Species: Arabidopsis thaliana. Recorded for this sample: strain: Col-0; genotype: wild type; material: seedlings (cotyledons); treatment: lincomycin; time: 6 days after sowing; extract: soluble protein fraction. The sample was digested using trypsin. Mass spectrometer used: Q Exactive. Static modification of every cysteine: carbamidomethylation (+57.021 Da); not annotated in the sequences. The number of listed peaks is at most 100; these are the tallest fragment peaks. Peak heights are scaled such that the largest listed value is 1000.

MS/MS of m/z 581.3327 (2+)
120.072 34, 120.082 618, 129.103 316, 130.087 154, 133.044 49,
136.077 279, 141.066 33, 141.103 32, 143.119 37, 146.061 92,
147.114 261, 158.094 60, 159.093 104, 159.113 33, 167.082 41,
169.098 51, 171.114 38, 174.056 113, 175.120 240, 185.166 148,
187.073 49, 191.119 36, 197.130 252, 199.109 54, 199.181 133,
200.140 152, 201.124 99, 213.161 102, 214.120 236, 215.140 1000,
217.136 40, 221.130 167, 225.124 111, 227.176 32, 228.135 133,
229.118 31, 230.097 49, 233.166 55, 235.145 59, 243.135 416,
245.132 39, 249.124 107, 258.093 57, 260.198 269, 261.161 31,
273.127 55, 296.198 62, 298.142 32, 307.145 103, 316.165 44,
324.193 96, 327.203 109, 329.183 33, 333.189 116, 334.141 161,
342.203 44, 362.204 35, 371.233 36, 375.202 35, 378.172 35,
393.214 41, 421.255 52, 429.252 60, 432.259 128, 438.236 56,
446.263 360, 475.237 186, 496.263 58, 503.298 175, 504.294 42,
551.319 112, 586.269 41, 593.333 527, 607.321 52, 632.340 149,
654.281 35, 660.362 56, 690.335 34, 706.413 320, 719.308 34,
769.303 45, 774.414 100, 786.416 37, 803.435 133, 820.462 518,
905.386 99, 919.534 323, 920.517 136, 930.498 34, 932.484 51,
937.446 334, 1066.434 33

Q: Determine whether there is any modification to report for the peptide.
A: Nope.

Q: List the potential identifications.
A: ELVNLFGELK
Confidence: 0.99

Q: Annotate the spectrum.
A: {"120.082": "immonium F", "129.103": "y1-18", "130.087": "y1-17", "147.114": "y1", "185.166": "internal-LV-28", "187.073": "internal-GE", "200.140": "internal-NL-28", "213.161": "internal-LV", "214.120": "internal-VN", "215.140": "a2", "225.124": "b2-18", "228.135": "internal-NL", "233.166": "internal-LF-28", "243.135": "b2", "260.198": "y2", "261.161": "internal-LF", "324.193": "b3-18", "327.203": "internal-LVN", "334.141": "internal-FGE", "342.203": "b3", "371.233": "y3-18", "375.202": "internal-NLF", "438.236": "b4-18", "446.263": "y4", "551.319": "b5-18", "593.333": "y5", "706.413": "y6", "803.435": "y7-17", "820.462": "y7", "919.534": "y8"}